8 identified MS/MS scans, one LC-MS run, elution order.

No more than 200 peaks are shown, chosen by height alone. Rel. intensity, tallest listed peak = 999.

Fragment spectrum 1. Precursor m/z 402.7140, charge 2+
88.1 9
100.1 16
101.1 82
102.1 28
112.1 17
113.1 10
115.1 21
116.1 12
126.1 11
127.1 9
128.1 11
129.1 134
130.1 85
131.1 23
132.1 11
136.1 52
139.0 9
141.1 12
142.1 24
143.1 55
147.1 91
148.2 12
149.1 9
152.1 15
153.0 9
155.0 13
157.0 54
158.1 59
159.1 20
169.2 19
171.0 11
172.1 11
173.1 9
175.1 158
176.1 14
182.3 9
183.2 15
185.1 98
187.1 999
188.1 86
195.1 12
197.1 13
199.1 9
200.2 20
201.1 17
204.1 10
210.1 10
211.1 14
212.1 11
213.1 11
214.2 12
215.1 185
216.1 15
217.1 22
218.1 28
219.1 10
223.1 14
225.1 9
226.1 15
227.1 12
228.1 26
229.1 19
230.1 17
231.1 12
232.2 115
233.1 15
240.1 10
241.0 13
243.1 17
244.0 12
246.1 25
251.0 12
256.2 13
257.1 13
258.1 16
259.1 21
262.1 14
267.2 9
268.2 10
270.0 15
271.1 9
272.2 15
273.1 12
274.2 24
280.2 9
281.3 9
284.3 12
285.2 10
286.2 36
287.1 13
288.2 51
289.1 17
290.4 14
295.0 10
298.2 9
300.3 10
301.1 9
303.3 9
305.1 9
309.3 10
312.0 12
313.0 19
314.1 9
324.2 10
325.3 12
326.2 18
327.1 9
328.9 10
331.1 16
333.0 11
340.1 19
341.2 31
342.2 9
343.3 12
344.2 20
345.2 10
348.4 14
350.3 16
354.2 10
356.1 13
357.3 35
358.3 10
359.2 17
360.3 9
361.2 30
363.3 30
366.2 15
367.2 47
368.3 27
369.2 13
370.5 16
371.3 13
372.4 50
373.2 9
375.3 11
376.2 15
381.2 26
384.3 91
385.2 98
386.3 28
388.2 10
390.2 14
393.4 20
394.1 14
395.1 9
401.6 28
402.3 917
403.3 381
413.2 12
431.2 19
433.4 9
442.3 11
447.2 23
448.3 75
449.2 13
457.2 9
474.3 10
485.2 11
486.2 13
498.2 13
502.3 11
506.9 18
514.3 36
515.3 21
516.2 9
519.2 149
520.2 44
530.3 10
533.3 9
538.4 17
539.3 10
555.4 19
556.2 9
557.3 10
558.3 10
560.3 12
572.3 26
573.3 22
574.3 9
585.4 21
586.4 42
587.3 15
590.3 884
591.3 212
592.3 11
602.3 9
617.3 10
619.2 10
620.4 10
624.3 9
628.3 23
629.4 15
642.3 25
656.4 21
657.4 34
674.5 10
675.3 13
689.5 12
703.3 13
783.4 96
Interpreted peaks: 175.1 (y1), 232.2 (y2), 361.2 (y3), 448.3 (y4), 519.2 (y5), 590.3 (y6), 215.1 (b2), 286.2 (b3), 357.3 (b4), 158.1 (y1-17), 344.2 (y3-17), 572.3 (y6-18), 187.1 (a2), 358.3 (b4 isotope), 449.2 (y4 isotope), 520.2 (y5 isotope), 591.3 (y6 isotope)
Rank 1: TIAASEGR [almost certain]
PTMs: none
Monoisotopic mass: 803.4137 Da
Precursor error: -0.4 ppm
Bonds covered: 6 of 7
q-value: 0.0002

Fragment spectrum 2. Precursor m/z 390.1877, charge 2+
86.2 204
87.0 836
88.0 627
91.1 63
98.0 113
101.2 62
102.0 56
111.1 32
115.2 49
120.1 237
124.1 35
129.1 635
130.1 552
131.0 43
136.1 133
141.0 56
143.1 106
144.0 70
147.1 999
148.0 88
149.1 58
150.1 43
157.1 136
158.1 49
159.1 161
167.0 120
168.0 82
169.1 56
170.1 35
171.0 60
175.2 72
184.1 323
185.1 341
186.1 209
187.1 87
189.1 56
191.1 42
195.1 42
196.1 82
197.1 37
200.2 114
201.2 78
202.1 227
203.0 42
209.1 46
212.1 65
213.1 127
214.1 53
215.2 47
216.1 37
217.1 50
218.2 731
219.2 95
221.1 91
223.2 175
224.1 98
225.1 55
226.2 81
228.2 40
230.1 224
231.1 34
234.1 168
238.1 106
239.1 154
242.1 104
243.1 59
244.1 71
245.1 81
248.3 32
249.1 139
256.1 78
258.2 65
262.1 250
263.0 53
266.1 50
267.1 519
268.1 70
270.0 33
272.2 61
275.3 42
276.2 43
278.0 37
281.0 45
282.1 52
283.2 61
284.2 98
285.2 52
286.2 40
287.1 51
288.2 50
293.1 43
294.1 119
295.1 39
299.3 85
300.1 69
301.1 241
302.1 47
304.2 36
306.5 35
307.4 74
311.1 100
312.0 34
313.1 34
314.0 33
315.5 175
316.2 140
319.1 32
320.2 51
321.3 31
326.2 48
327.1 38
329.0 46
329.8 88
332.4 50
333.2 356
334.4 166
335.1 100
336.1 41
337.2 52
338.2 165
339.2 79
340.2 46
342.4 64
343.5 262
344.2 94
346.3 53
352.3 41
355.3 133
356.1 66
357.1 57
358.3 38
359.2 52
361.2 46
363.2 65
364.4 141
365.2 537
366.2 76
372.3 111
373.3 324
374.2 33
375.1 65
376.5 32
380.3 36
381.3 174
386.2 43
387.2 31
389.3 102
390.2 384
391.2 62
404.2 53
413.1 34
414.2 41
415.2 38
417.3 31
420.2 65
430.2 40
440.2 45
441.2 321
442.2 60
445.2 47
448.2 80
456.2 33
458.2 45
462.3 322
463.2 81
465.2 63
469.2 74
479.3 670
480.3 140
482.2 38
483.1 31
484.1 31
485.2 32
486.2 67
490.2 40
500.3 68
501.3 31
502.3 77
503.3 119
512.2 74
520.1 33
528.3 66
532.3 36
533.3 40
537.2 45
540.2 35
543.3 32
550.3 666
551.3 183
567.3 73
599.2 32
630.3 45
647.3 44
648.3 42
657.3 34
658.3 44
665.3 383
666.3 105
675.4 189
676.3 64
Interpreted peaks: 147.1 (y1), 218.2 (y2), 365.2 (y3), 479.3 (y4), 550.3 (y5), 665.3 (y6), 333.2 (y6^2+), 230.1 (b2), 301.1 (b3), 129.1 (y1-18), 200.2 (y2-18), 212.1 (b2-18), 213.1 (b2-17), 283.2 (b3-18), 284.2 (b3-17), 87.0 (a1), 202.1 (a2), 381.3 (precursor-18^2+), 120.1 (Imm-F), 366.2 (y3 isotope), 480.3 (y4 isotope), 551.3 (y5 isotope), 666.3 (y6 isotope)
Rank 1: NDANFAK [almost certain]
PTMs: none
Monoisotopic mass: 778.3610 Da
Precursor error: -0.2 ppm
Bonds covered: 6 of 6
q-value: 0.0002

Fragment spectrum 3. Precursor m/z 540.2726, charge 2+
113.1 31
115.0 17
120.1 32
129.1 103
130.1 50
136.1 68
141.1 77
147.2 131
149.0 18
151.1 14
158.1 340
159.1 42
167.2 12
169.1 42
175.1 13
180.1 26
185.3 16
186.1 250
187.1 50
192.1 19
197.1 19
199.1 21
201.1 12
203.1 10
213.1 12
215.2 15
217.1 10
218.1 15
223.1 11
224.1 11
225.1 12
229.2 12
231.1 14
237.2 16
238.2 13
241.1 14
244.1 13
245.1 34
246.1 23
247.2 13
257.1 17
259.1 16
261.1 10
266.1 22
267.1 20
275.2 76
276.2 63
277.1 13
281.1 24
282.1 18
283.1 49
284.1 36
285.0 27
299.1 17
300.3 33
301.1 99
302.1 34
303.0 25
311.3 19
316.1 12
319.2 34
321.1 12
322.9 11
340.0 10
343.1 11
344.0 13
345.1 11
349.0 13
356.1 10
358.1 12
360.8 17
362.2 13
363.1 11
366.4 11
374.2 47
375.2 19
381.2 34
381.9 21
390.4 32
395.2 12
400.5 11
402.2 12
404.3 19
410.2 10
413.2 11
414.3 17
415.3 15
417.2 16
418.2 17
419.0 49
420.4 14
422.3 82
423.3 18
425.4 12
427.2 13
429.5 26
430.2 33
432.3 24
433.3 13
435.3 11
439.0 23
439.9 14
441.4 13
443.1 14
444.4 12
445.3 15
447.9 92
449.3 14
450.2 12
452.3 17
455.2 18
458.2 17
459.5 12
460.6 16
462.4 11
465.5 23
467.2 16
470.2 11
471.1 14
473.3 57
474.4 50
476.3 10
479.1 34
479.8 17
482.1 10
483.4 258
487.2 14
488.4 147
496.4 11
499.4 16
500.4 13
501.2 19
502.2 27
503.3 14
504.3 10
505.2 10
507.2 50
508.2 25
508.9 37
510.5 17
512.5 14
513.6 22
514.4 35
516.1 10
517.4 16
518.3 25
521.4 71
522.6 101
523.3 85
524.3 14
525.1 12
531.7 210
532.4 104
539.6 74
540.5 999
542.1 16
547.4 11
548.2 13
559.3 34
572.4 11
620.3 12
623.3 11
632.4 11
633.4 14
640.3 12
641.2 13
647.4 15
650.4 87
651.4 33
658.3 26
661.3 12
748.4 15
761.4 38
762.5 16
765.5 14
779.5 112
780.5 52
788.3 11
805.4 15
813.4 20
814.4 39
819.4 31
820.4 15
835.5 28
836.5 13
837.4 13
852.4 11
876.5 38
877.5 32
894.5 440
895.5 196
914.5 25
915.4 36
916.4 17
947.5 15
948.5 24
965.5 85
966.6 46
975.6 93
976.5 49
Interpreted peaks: 147.2 (y1), 275.2 (y2), 422.3 (y3), 521.4 (y4), 650.4 (y5), 779.5 (y6), 894.5 (y7), 447.9 (y7^2+), 965.5 (y8), 483.4 (y8^2+), 186.1 (b2), 301.1 (b3), 430.2 (b4), 559.3 (b5), 658.3 (b6), 805.4 (b7), 129.1 (y1-18), 761.4 (y6-18), 876.5 (y7-18), 947.5 (y8-18), 169.1 (b2-17), 283.1 (b3-18), 640.3 (b6-18), 641.2 (b6-17), 915.4 (b8-18), 158.1 (a2), 531.7 (precursor-18^2+), 120.1 (Imm-F), 423.3 (y3 isotope), 651.4 (y5 isotope), 762.5 (y6-18 isotope), 780.5 (y6 isotope), 895.5 (y7 isotope), 916.4 (b8-18 isotope), 966.6 (y8 isotope)
Rank 1: NADEEVFKK [almost certain]
PTMs: none
Monoisotopic mass: 1078.5295 Da
Precursor error: +1.1 ppm
Bonds covered: 8 of 8
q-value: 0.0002

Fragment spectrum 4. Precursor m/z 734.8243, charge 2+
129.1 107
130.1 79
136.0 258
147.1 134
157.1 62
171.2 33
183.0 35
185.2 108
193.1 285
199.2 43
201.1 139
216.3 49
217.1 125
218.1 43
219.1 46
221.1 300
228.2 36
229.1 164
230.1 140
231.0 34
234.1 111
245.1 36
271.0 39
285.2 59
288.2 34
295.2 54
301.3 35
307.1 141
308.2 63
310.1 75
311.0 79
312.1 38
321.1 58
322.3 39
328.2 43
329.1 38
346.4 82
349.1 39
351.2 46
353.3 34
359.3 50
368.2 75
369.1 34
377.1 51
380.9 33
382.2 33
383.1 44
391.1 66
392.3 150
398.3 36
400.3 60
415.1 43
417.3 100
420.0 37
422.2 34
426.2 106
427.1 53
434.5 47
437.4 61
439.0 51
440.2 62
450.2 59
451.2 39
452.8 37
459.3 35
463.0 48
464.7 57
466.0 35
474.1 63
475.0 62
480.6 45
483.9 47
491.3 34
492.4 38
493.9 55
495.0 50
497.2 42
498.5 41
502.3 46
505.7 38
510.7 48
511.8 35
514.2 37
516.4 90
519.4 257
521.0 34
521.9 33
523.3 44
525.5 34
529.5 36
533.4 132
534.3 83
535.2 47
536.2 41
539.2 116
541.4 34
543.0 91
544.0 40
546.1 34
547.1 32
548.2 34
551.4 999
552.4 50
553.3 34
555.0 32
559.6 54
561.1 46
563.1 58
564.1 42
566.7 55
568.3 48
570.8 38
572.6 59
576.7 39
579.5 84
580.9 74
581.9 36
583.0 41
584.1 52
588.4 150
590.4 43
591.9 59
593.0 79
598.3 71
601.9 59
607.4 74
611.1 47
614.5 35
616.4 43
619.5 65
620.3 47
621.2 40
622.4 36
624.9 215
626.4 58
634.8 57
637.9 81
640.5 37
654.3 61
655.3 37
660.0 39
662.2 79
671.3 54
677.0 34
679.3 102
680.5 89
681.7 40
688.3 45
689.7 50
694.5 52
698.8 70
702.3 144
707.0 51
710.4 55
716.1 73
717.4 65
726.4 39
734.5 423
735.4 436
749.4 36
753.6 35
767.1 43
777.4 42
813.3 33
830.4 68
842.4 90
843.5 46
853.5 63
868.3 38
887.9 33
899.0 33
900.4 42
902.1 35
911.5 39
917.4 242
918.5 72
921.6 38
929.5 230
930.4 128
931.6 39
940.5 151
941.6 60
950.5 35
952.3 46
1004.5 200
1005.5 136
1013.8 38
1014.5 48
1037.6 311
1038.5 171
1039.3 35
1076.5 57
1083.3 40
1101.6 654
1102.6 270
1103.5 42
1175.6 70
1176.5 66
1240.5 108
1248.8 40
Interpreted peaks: 147.1 (y1), 234.1 (y2), 321.1 (y3), 392.3 (y4), 539.2 (y5), 702.3 (y6), 830.4 (y7), 917.4 (y8), 1004.5 (y9), 1101.6 (y10), 551.4 (y10^2+), 624.9 (y11^2+), 221.1 (b2), 368.2 (b3), 129.1 (y1-18), 217.1 (y2-17), 749.4 (b7-18), 193.1 (a2), 136.0 (Imm-Y), 918.5 (y8 isotope), 1005.5 (y9 isotope), 1102.6 (y10 isotope)
Rank 1: GYFPSSQYM(+15.99)ASSK [almost certain]
PTMs: oxidation on M9
Monoisotopic mass: 1467.6340 Da
Precursor error: +0.0 ppm
Bonds covered: 11 of 12
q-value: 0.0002

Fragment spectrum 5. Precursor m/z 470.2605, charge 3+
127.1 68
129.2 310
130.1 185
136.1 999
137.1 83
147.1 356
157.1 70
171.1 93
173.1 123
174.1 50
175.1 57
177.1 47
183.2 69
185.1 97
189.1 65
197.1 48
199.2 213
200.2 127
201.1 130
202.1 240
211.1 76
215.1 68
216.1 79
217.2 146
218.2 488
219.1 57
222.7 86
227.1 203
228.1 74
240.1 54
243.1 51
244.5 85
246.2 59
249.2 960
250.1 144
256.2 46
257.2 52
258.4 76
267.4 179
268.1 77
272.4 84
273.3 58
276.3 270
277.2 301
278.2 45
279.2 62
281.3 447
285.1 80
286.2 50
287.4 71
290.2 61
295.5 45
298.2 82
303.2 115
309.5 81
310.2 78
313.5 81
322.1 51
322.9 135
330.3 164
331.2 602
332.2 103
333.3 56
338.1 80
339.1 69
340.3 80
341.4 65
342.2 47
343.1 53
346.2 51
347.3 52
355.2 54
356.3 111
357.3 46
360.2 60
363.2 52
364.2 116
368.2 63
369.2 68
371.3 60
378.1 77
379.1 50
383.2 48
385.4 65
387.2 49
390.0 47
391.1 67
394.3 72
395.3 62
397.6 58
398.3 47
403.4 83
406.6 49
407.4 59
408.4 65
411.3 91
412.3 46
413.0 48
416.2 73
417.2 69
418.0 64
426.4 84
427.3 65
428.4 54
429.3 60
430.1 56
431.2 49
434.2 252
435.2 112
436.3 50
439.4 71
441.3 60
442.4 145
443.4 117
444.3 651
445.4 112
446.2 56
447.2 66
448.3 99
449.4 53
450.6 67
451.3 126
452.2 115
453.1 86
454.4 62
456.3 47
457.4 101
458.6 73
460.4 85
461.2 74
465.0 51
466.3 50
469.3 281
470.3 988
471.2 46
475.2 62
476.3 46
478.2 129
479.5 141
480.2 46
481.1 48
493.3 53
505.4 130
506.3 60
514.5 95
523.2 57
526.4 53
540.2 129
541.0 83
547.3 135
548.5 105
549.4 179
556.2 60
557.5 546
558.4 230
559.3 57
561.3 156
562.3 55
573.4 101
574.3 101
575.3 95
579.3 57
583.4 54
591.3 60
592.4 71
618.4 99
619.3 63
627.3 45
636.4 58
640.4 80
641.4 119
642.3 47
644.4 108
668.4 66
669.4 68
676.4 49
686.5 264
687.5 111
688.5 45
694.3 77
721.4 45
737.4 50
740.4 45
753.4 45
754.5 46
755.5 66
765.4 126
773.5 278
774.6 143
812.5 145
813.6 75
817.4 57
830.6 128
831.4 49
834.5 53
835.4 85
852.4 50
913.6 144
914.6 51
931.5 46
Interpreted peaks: 147.1 (y1), 218.2 (y2), 331.2 (y3), 444.3 (y4), 557.5 (y5), 686.5 (y6), 773.5 (y7), 830.6 (y8), 931.5 (y9), 277.2 (b2), 364.2 (b3), 478.2 (b4), 579.3 (b5), 636.4 (b6), 852.4 (b8), 129.2 (y1-18), 201.1 (y2-17), 249.2 (a2), 136.1 (Imm-Y), 445.4 (y4 isotope), 558.4 (y5 isotope), 687.5 (y6 isotope), 774.6 (y7 isotope), 831.4 (y8 isotope)
Rank 1: YISNTGSEIILAK [almost certain]
PTMs: none
Monoisotopic mass: 1407.7609 Da
Precursor error: -0.9 ppm
Bonds covered: 11 of 12
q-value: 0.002

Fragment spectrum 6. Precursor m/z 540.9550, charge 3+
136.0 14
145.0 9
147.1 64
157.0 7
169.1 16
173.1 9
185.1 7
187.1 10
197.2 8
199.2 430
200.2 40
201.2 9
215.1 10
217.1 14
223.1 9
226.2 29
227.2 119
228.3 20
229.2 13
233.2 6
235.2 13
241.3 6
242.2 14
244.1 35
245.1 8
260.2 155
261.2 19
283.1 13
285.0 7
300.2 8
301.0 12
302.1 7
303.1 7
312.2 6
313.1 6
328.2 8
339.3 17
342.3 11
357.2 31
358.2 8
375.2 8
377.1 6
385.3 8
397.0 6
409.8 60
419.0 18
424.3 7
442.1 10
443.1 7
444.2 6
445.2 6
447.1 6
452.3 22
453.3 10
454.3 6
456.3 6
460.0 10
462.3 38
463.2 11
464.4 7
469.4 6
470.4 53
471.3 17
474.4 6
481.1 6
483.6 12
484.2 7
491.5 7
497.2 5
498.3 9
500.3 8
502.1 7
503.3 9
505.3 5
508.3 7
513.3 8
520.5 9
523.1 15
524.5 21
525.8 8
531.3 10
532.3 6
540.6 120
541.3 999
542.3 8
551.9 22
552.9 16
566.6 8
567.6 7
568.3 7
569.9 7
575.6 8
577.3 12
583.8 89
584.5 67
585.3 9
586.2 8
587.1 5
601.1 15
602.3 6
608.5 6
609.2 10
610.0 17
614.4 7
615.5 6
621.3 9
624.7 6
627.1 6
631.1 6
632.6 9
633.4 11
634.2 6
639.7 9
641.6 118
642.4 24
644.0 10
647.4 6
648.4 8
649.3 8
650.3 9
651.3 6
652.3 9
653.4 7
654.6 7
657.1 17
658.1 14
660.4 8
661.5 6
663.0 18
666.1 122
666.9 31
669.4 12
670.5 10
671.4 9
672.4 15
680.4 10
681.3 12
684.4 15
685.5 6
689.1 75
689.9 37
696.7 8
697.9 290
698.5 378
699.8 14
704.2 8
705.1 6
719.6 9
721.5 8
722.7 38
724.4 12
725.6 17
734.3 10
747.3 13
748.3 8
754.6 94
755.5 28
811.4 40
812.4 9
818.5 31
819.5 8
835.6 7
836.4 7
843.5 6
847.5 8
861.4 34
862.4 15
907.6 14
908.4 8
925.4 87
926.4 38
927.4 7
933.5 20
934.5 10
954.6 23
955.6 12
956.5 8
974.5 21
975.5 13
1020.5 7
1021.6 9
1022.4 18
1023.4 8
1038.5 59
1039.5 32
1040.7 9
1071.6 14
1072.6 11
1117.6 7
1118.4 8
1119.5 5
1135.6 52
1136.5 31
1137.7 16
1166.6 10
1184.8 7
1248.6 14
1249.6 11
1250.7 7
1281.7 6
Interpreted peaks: 147.1 (y1), 260.2 (y2), 462.3 (y4), 577.3 (y5), 724.4 (y6), 811.4 (y7), 925.4 (y8), 1038.5 (y9), 1166.6 (y10), 583.8 (y10^2+), 641.6 (y11^2+), 697.9 (y12^2+), 754.6 (y13^2+), 227.2 (b2), 681.3 (b12^2+), 242.2 (y2-18), 357.2 (y3-18), 199.2 (a2), 358.2 (y3-18 isotope), 463.2 (y4 isotope), 812.4 (y7 isotope), 926.4 (y8 isotope), 1039.5 (y9 isotope)
Rank 1: LILDKLNSM(+15.99)DSDIK [almost certain]
PTMs: oxidation on M9
Monoisotopic mass: 1619.8440 Da
Precursor error: -0.5 ppm
Bonds covered: 12 of 13
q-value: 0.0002

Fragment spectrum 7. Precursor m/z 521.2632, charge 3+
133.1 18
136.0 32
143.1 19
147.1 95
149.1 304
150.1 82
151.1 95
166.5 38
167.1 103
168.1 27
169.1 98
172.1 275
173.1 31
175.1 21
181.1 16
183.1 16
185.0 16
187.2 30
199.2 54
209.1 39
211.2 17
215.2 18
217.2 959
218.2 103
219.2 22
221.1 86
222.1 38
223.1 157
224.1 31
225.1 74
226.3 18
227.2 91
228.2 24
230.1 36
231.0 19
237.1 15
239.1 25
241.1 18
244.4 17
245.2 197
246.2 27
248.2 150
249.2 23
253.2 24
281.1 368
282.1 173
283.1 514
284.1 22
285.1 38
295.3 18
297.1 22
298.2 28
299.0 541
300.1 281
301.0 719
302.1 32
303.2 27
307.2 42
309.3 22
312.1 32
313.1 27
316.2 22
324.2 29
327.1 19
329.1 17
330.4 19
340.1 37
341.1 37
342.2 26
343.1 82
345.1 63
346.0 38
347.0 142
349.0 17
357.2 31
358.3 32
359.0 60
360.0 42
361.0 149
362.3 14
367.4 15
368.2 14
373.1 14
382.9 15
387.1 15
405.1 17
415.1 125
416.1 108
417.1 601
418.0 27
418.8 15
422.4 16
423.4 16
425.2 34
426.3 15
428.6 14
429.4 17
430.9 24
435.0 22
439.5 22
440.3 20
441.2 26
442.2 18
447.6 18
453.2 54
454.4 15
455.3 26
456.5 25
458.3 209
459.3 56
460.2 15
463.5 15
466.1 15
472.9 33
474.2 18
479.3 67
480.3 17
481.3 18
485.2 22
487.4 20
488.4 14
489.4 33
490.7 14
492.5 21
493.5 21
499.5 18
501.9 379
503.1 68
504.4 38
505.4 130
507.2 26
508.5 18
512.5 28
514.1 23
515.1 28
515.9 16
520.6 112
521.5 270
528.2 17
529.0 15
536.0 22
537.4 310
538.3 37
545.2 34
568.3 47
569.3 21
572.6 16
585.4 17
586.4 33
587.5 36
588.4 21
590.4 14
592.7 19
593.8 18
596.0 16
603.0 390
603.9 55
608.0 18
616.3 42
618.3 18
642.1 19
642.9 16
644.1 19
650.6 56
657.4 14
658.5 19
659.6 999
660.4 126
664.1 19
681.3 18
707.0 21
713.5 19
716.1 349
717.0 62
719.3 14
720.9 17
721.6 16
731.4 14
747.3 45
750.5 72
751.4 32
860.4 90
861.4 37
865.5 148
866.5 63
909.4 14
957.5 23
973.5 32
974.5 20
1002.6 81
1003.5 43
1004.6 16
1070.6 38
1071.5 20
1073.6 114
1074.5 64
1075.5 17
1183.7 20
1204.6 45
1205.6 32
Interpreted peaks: 147.1 (y1), 248.2 (y2), 361.0 (y3), 458.3 (y4), 587.5 (y5), 750.5 (y6), 865.5 (y7), 1002.6 (y8), 501.9 (y8^2+), 1073.6 (y9), 537.4 (y9^2+), 1204.6 (y10), 603.0 (y10^2+), 659.6 (y11^2+), 716.1 (y12^2+), 245.2 (b2), 358.3 (b3), 227.2 (b2-18), 217.2 (a2), 136.0 (Imm-Y), 459.3 (y4 isotope), 751.4 (y6 isotope), 866.5 (y7 isotope), 1003.5 (y8 isotope), 1074.5 (y9 isotope), 1205.6 (y10 isotope)
Rank 1: MIIMAHDYEPLTK [almost certain]
PTMs: none
Monoisotopic mass: 1560.7680 Da
Precursor error: -0.2 ppm
Bonds covered: 12 of 12
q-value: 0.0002

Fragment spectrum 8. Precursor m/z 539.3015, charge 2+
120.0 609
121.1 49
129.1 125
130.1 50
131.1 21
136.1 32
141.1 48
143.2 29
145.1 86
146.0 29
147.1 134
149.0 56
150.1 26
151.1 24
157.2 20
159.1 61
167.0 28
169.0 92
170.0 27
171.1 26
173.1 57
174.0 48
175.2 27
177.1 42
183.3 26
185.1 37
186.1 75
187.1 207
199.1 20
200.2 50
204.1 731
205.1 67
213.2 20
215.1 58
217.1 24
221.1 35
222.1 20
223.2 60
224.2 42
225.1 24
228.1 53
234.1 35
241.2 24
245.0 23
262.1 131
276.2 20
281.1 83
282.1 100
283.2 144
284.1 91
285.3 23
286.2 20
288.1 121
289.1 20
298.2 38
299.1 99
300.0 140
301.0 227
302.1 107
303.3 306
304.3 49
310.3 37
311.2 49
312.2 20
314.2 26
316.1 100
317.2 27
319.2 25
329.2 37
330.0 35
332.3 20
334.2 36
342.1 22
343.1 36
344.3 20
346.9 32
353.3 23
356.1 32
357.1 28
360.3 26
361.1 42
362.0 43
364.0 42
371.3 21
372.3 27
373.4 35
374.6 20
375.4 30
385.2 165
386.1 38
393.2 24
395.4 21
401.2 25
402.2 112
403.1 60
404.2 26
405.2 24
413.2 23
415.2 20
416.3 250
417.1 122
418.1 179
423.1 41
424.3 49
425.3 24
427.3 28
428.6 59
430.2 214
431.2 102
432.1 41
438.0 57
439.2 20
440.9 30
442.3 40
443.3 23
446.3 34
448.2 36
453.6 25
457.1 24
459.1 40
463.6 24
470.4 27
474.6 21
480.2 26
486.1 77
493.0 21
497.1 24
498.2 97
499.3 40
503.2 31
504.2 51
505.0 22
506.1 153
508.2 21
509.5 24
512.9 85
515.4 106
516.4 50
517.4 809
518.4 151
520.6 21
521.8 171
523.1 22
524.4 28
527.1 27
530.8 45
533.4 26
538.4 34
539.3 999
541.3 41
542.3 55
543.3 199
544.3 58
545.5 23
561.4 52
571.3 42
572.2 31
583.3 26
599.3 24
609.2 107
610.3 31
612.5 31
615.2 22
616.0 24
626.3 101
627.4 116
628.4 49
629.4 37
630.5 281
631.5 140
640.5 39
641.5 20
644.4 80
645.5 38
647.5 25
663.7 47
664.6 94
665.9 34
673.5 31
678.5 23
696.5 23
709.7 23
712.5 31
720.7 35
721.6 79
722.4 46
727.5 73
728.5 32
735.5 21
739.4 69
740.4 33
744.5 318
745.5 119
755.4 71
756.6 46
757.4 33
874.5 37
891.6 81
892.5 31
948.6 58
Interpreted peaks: 147.1 (y1), 204.1 (y2), 303.3 (y3), 416.3 (y4), 517.4 (y5), 630.5 (y6), 744.5 (y7), 891.6 (y8), 948.6 (y9), 187.1 (b2), 334.2 (b3), 448.2 (b4), 129.1 (y1-18), 186.1 (y2-18), 727.5 (y7-17), 169.0 (b2-18), 430.2 (b4-18), 543.3 (b5-18), 644.4 (b6-18), 159.1 (a2), 316.1 (b3-18 or y6^2+), 120.0 (Imm-F), 518.4 (y5 isotope), 631.5 (y6 isotope), 645.5 (b6-18 isotope), 728.5 (y7-17 isotope), 745.5 (y7 isotope), 892.5 (y8 isotope)
Rank 1: EGFNITLVGK [almost certain]
PTMs: none
Monoisotopic mass: 1076.5866 Da
Precursor error: +1.7 ppm
Bonds covered: 9 of 9
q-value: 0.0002

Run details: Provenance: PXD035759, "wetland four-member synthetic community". Experimental condition: organism: Ruminiclostridium cellulolyticum + Desulfovibrio vulgaris + Methanospirillum hungatei + Methanosaeta concilii; strain: H10 + Hildenborough + JF-1 + GP6; material: cells (quad-culture cell pellet); medium: modified VM medium with 10 g/L cellulose. The sample was digested using trypsin. Fragment spectra were generated by HCD and measured on LTQ Orbitrap Elite. Fragment m/z values are accurate only to about 0.5.